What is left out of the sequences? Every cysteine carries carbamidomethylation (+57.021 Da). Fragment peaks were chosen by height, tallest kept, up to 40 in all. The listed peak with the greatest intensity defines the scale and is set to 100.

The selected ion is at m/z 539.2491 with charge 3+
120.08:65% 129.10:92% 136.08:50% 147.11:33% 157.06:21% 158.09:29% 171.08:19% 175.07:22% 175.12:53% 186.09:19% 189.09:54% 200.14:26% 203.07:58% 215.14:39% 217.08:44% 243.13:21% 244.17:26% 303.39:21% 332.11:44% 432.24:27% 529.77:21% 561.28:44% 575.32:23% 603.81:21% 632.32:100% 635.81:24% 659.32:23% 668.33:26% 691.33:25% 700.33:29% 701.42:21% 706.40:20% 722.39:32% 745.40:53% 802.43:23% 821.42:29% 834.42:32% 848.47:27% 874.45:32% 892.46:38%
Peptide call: SEESGEM[Oxidation]KFTEVAR (highly likely)
Modifications: oxidation on M7 | Theoretical neutral mass: 1614.7196 Da | Precursor mass error: +3.7 ppm | Intensity explained: 30% | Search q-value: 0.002 | Precursor neutral mass: 1614.725 Da | Cleavage: one end was not made by the enzyme
Identified fragments:
120.08	imm. F
158.09	y1-NH3+
175.12	y1+
189.09	a2+
217.08	b2+
575.32	y5+
603.81	y11-CH4SO++
635.81	y11++
668.33	y12-CH4SO++
691.33	y12-H2O++
700.33	y12++
722.39	y6+

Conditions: Proteins were proteolysed with trypsin. Acquired with HCD fragmentation.